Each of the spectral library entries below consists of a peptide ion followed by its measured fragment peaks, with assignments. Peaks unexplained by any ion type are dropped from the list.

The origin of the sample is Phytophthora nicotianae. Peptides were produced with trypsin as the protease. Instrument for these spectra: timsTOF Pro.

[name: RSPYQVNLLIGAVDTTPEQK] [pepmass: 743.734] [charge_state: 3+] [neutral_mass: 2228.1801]
Peak m/z         Intensity [%]    label
==================================================
1711.932         16               b16-NH3
1627.889         6                b15
1609.868         9                b15-H2O
1312.744         49               b12
1241.710         32               b11
1184.687         54               b10
1158.608         23               y11
1071.603         63               b9
1045.519         100              y10
988.506          23               y9
958.517          76               b8
917.460          17               y8
845.433          31               b7
818.393          70               y7
703.363          28               y6
632.325          9                b5
579.807          11               y11^2
501.272          24               y4
423.221          10               b7^2
355.165          4                internal PEQ
P(correct): 99%

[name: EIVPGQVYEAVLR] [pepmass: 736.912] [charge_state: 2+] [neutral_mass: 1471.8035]
Peak m/z         Intensity [%]    label
==================================================
1131.624         100              y10
1034.569         4                y9
977.526          3                y8
849.490          7                y7
615.844          5                y11^2
458.315          2                y4
382.211          2                internal VPGQ
P(correct): 98%

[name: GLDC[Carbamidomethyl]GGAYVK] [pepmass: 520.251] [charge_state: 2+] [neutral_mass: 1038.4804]
Peak m/z         Intensity [%]    label
==================================================
869.388          100              y8
851.373          6                y8-H2O
794.324          1                b8
776.319          3                b8-H2O
754.361          45               y7
613.243          1                b7-H2O
594.328          44               y6
537.307          7                y5
511.247          5                prec-H2O^2
480.280          3                y4
409.249          3                y3
377.686          1                y7^2
P(correct): 99%

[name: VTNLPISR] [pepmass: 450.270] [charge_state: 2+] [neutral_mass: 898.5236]
Peak m/z         Intensity [%]    label
==================================================
899.530          2                prec
800.466          60               y7
783.445          14               y7-NH3
782.467          4                y7-H2O
699.418          100              y6
682.392          9                y6-NH3
681.408          2                y6-H2O
585.375          30               y5
567.369          2                y5-H2O
472.291          83               y4
455.262          4                y4-NH3
454.281          1                y4-H2O
441.765          1                prec-NH3^2
428.255          6                b4
375.235          7                y3
315.170          2                b3
297.156          6                b3-H2O
293.193          1                y5^2
228.136          1                y4-NH3^2
216.100          4                internal TN
P(correct): 99%